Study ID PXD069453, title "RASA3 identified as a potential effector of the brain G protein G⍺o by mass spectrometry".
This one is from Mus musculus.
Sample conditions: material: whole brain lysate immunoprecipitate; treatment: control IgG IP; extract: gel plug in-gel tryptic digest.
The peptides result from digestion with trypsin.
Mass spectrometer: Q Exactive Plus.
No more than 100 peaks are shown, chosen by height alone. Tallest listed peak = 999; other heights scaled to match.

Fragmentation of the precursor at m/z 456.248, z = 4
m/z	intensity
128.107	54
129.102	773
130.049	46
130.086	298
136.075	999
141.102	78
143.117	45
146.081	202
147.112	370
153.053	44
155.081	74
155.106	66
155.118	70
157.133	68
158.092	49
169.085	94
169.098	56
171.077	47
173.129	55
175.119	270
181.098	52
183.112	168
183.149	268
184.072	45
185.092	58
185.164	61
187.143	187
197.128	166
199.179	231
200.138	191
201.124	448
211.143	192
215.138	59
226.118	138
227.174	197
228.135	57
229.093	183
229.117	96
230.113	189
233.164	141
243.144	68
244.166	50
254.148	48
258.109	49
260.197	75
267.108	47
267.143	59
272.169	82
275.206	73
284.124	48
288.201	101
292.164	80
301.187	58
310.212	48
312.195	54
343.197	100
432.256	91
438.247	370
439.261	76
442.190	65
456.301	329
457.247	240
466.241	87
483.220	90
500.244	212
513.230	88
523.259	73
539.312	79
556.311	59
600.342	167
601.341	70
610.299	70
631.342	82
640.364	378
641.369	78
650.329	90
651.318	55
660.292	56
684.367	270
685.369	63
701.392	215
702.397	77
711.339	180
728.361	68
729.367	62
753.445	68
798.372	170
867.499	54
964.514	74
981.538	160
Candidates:
1. NKQELDINNITTYKK 0.99
Elemental formula: C79H132N22O27; Bond coverage: 10 of 14; Taxon: Mus musculus; Observed mass: 1820.963 Da; Order not shown by the fragments: N1-K2, Q3-E4, L5-D6, T12-Y13
Annotation:
129.102	y1-H2O
130.086	y1-NH3
136.075	imm(Y)
147.112	y1
226.118	b2-NH3
243.144	b2
275.206	y2
483.220	b4-NH3
500.244	b4
539.312	y4
640.364	y5
641.369	y5 M+1
711.339	b6-NH3
728.361	b6
729.367	b6 M+1
753.445	y6
867.499	y7
964.514	y8-NH3
981.538	y8